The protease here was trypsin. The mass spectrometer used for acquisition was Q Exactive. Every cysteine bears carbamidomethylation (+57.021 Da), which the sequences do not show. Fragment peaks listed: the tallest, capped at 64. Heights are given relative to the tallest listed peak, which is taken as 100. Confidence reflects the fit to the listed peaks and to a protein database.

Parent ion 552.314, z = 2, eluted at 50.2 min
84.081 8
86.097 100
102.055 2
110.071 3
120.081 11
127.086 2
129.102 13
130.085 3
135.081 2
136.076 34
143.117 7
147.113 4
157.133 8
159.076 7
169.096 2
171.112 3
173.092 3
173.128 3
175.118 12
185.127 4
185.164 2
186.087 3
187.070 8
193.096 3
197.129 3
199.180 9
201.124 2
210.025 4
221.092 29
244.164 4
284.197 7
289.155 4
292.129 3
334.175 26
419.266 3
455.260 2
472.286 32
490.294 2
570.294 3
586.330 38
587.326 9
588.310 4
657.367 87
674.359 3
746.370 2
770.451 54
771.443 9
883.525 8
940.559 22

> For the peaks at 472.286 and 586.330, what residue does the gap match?
Delta = 114.044; match: asparagine (N) (residue mass 114.043).

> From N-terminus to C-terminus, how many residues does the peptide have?
10 residues.

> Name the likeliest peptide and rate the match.
1. YGLLANPSLR (prob. 99%)

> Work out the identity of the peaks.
{"y1 +R": 175.118, "y4 +PSL": 472.286, "y5 +N": 586.330, "y6 +A": 657.367, "y7 +L": 770.451, "y9 +GL": 940.559, "b2 +YG": 221.092, "b3 +L": 334.175, "y4-NH3": 455.260, "a2": 193.096, "internal GL-CO": 143.117, "internal LA-CO": 157.133, "internal GL": 171.112, "internal SL-CO": 173.128, "internal LA": 185.127, "internal AN": 186.087, "internal SL": 201.124, "internal GLL": 284.197, "immonium L/I": 86.097, "immonium Y": 136.076}

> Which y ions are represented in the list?
y1, y4, y5, y6, y7 and y9.